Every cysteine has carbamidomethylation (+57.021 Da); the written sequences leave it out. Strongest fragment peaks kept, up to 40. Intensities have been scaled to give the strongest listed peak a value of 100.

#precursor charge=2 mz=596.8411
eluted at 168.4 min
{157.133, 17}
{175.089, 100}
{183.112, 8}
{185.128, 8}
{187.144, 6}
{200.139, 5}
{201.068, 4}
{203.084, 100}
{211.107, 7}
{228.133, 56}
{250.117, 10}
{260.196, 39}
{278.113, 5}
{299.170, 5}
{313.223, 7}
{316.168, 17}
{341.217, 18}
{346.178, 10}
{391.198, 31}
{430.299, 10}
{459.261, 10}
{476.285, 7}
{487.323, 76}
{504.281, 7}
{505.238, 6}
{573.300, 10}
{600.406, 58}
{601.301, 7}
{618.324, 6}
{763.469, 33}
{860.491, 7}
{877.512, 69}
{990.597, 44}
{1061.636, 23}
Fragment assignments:
* 260.20 = y2 +LK
* 430.30 = y4 +GI
* 487.32 = y5 +G
* 600.41 = y6 +I
* 763.47 = y7 +Y
* 877.51 = y8 +N
* 990.60 = y9 +L
* 1061.64 = y10 +A
* 203.08 = b2 +MA
* 316.17 = b3 +L
* 860.49 = y8-NH3
* 175.09 = a2
* 157.13 = AL-CO internal
* 185.13 = AL internal
* 200.14 = LN-CO internal
* 228.13 = LN internal
* 250.12 = NY-CO internal
* 278.11 = NY internal
* 299.17 = ALN internal
* 341.22 = IGGI internal
* 391.20 = LNY internal
* 504.28 = LNYI internal
Assignment: MALNYIGGILK
Reliability: 99%
Next best: none in contention
Calculated monoisotopic mass: 1191.6686 Da; Matched intensity: 89%; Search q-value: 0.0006; Precursor neutral mass: 1191.668 Da; Stretches of unproven order: G8-I9, L10-K11

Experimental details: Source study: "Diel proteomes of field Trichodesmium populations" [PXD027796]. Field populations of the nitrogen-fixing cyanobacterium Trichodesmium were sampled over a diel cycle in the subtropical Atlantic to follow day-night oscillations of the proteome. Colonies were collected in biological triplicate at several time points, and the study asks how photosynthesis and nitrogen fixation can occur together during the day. Sample details: organism: Trichodesmium; material: colonies of mixed morphology; setting: open ocean surface, subtropical Atlantic; extract: SDS protein extract, tryptic digest. The peptides result from digestion with trypsin. The measurements were made on Q Exactive HF.